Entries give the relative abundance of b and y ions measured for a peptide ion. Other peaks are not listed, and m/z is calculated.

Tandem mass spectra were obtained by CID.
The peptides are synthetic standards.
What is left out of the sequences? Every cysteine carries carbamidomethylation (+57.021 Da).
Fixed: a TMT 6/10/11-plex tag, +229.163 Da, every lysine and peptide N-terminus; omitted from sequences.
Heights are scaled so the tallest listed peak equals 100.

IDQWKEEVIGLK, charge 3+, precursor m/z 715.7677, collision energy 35
343.254 | 7 <b_1>
376.276 | 19 <y_1>
458.281 | 54 <b_2>
489.360 | 9 <y_2>
546.381 | 59 <y_3>
565.342 | 19 <b_5 2+>
586.340 | 7 <b_3>
629.863 | 38 <b_6 2+>
659.465 | 44 <y_4>
687.442 | 12 <y_8 2+>
694.385 | 100 <b_7 2+>
743.919 | 64 <b_8 2+>
758.534 | 24 <y_5>
772.419 | 5 <b_4>
780.482 | 15 <y_9 2+>
800.461 | 66 <b_9 2+>
828.972 | 29 <b_10 2+>
844.511 | 52 <y_10 2+>
885.514 | 9 <b_11 2+>
887.576 | 12 <y_6>
902.024 | 39 <y_11 2+>
1016.619 | 8 <y_7>
1486.831 | 1 <b_8>
1599.915 | 2 <b_9>

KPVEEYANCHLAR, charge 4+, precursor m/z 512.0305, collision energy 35
175.119 | 9 <y_1>
246.156 | 19 <y_2>
248.653 | 12 <y_4 2+>
294.218 | 34 <b_1 2+>
328.668 | 16 <y_5 2+>
342.744 | 3 <b_2 2+>
359.240 | 52 <y_3>
378.510 | 6 <y_9 3+>
385.690 | 14 <y_6 2+>
392.278 | 16 <b_3 2+>
421.208 | 5 <y_7 2+>
421.524 | 6 <y_10 3+>
456.800 | 31 <b_4 2+>
486.898 | 9 <y_12 3+>
496.299 | 52 <y_4>
502.740 | 12 <y_8 2+>
521.321 | 72 <b_5 2+>
562.961 | 26 <b_10 3+>
567.261 | 4 <y_9 2+>
587.428 | 12 <b_1>
600.655 | 16 <b_11 3+>
602.853 | 61 <b_6 2+>
624.334 | 27 <b_12 3+>
631.783 | 8 <y_10 2+>
638.371 | 100 <b_7 2+>
656.330 | 25 <y_5>
681.317 | 8 <y_11 2+>
695.393 | 76 <b_8 2+>
729.843 | 40 <y_12 2+>
770.373 | 23 <y_6>
775.408 | 35 <b_9 2+>
841.410 | 9 <y_7>
843.937 | 3 <b_10 2+>
1004.473 | 2 <y_8>
1041.635 | 1 <b_5>
1133.516 | 1 <y_9>
1262.558 | 1 <y_10>

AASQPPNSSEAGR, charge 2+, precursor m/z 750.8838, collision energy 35
301.207 | 11 <b_1>
303.178 | 8 <y_3>
372.244 | 12 <b_2>
432.220 | 1 <y_4>
459.276 | 17 <b_3>
519.252 | 2 <y_5>
587.335 | 68 <b_4>
606.284 | 2 <y_6>
684.388 | 4 <b_5>
720.327 | 6 <y_7>
817.380 | 9 <y_8>
895.484 | 3 <b_7>
914.433 | 100 <y_9>
982.516 | 3 <b_8>
1042.491 | 6 <y_10>
1069.548 | 2 <b_9>
1129.523 | 20 <y_11>
1198.590 | 12 <b_10>
1200.560 | 15 <y_12>
1269.627 | 2 <b_11>
1326.649 | 4 <b_12>

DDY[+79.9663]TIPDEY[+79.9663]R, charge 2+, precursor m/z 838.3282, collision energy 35
345.197 | 10 <b_1>
418.149 | 22 <y_2>
460.224 | 21 <b_2>
487.205 | 1 <y_7 2+>
547.191 | 28 <y_3>
662.218 | 5 <y_4>
703.254 | 7 <b_3>
759.271 | 100 <y_5>
804.301 | 15 <b_4>
872.355 | 9 <y_6>
917.385 | 63 <b_5>
973.403 | 6 <y_7>
1014.438 | 2 <b_6>
1129.465 | 33 <b_7>
1216.432 | 14 <y_8>
1258.508 | 12 <b_8>
1331.459 | 7 <y_9>
1501.537 | 2 <b_9>

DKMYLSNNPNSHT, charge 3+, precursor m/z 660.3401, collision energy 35
257.124 | 2 <y_2>
344.156 | 2 <y_3>
345.197 | 9 <b_1>
351.731 | 1 <b_2 2+>
417.251 | 2 <b_3 2+>
435.689 | 1 <y_8 2+>
458.199 | 2 <y_4>
498.783 | 7 <b_4 2+>
555.252 | 13 <y_5>
573.762 | 5 <y_10 2+>
598.841 | 7 <b_6 2+>
639.283 | 100 <y_11 2+>
669.295 | 1 <y_6>
702.455 | 2 <b_2>
712.884 | 42 <b_8 2+>
761.410 | 25 <b_9 2+>
783.338 | 1 <y_7>
817.912 | 22 <y_12 2+>
833.496 | 4 <b_3>
861.948 | 29 <b_11 2+>
870.370 | 3 <y_8>
930.477 | 2 <b_12 2+>
983.454 | 1 <y_9>

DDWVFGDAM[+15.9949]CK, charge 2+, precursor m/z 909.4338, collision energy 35
345.197 | 14 <b_1>
376.276 | 7 <y_1>
460.224 | 76 <b_2>
536.306 | 11 <y_2>
537.252 | 2 <y_7 2+>
646.303 | 31 <b_3>
683.342 | 3 <y_3>
745.372 | 46 <b_4>
754.379 | 47 <y_4>
869.406 | 6 <y_5>
892.440 | 20 <b_5>
926.427 | 13 <y_6>
949.462 | 7 <b_6>
1064.489 | 100 <b_7>
1073.496 | 26 <y_7>
1135.526 | 9 <b_8>
1172.564 | 9 <y_8>
1282.561 | 3 <b_9>
1358.643 | 29 <y_9>
1442.592 | 2 <b_10>
1473.670 | 7 <y_10>

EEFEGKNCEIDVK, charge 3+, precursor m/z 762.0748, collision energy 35
359.213 | 11 <b_1>
376.276 | 20 <y_1>
475.344 | 93 <y_2>
488.255 | 18 <b_2>
589.827 | 10 <b_6 2+>
590.371 | 21 <y_3>
635.324 | 13 <b_3>
646.848 | 17 <b_7 2+>
703.455 | 20 <y_4>
726.863 | 11 <b_8 2+>
764.366 | 4 <b_4>
791.385 | 29 <b_9 2+>
821.388 | 2 <b_5>
825.450 | 6 <y_10 2+>
832.498 | 7 <y_5>
847.927 | 12 <b_10 2+>
898.984 | 12 <y_11 2+>
905.440 | 100 <b_11 2+>
954.974 | 22 <b_12 2+>
963.506 | 21 <y_12 2+>
992.528 | 6 <y_6>
1106.571 | 6 <y_7>
1292.689 | 1 <b_7>
1581.762 | 1 <b_9>

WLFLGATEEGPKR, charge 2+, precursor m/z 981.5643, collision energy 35
416.250 | 29 <b_1>
529.334 | 38 <b_2>
558.814 | 2 <y_8 2+>
587.325 | 4 <y_9 2+>
629.430 | 4 <y_3>
643.867 | 2 <y_10 2+>
676.402 | 47 <b_3>
686.451 | 100 <y_4>
717.401 | 3 <y_11 2+>
773.943 | 8 <y_12 2+>
789.486 | 44 <b_4>
815.494 | 32 <y_5>
846.508 | 20 <b_5>
894.508 | 17 <b_12 2+>
917.545 | 29 <b_6>
944.536 | 10 <y_6>
1018.592 | 8 <b_7>
1045.584 | 16 <y_7>
1116.621 | 14 <y_8>
1147.635 | 25 <b_8>
1173.642 | 69 <y_9>
1276.677 | 68 <b_9>
1286.727 | 37 <y_10>
1333.699 | 7 <b_10>
1433.795 | 50 <y_11>
1546.879 | 32 <y_12>
1788.010 | 10 <b_12>

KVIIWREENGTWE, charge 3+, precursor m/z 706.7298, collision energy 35
294.218 | 8 <b_1 2+>
334.140 | 8 <y_2>
343.752 | 15 <b_2 2+>
400.294 | 26 <b_3 2+>
456.836 | 7 <b_4 2+>
510.723 | 4 <y_8 2+>
549.876 | 4 <b_5 2+>
587.428 | 5 <b_1>
606.252 | 2 <y_5>
627.926 | 9 <b_6 2+>
686.497 | 14 <b_2>
692.447 | 9 <b_7 2+>
735.294 | 1 <y_6>
756.969 | 10 <b_8 2+>
799.581 | 4 <b_3>
813.990 | 17 <b_9 2+>
842.501 | 21 <b_10 2+>
864.337 | 1 <y_7>
893.025 | 100 <b_11 2+>
912.665 | 4 <b_4>
986.064 | 26 <b_12 2+>
1020.438 | 2 <y_8>
1206.517 | 5 <y_9>
1319.601 | 6 <y_10>
1432.686 | 2 <y_11>
1531.754 | 2 <y_12>

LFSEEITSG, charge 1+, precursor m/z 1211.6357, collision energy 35
343.254 | 2 <b_1>
490.323 | 8 <b_2>
577.355 | 7 <b_3>
706.397 | 26 <b_4>
835.440 | 100 <b_5>
948.524 | 95 <b_6>
1049.572 | 58 <b_7>
1136.604 | 24 <b_8>

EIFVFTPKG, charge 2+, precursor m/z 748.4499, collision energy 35
359.213 | 42 <b_1>
433.297 | 5 <y_2>
472.297 | 39 <b_2>
512.805 | 2 <y_7 2+>
530.350 | 100 <y_3>
619.365 | 71 <b_3>
631.398 | 43 <y_4>
710.934 | 20 <b_8 2+>
718.434 | 59 <b_4>
778.466 | 60 <y_5>
865.502 | 41 <b_5>
877.534 | 34 <y_6>
966.550 | 41 <b_6>
1024.603 | 47 <y_7>
1137.687 | 21 <y_8>